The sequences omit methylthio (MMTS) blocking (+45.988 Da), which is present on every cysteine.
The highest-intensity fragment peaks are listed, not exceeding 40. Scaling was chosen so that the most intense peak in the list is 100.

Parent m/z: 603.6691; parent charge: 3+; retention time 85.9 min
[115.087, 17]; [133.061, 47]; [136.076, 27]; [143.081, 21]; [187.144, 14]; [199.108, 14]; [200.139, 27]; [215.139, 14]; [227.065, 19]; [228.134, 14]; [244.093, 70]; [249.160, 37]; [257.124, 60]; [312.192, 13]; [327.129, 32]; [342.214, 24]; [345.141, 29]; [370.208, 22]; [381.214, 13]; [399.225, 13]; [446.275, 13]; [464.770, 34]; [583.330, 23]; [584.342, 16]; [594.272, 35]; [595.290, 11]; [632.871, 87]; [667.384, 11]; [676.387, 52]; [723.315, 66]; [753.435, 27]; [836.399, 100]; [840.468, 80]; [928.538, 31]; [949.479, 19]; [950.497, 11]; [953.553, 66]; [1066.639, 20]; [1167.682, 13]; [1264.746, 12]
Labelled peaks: y4+ (446.275) | y5+ (583.330) | y7+ (753.435) | y8+ (840.468) | y9+ (953.553) | y10+ (1066.639) | y11+ (1167.682) | y11++ (584.342) | y12+ (1264.746) | y12++ (632.871) | y13++ (676.387) | b2+ (244.093) | b3+ (345.141) | y3-NH3+ (342.214) | y13-H2O++ (667.384) | b2-NH3+ (227.065) | b3-H2O+ (327.129) | internal TL-CO (187.144) | internal PT (199.108) | internal TL (215.139) | internal PTI (312.192) | internal TLSP (399.225)
Suggested sequence: DQTLSPTIISGLHSIAR, 99%
Modified residues: none | Calculated mass: 1807.9792 Da | Precursor mass error: +3.5 ppm | Matched intensity: 53% | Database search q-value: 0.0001 | Precursor neutral mass: 1807.985 Da

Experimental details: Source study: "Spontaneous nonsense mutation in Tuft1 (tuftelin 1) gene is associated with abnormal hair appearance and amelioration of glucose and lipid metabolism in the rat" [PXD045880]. Species: Rattus norvegicus. The study asks how a spontaneous nonsense mutation in the Tuft1 gene, found in the BXH6 recombinant inbred rat strain, affects glucose and lipid metabolism. Liver proteomes of four wild-type and four Tuft1 mutant BXH6 rats were compared by label-free DDA proteomics. Conditions of this sample: strain: BXH6 recombinant inbred; material: liver; genotype: wild type. The sample was digested using trypsin. Mass spectrometer: Orbitrap Exploris 480. Fragmentation method: HCD.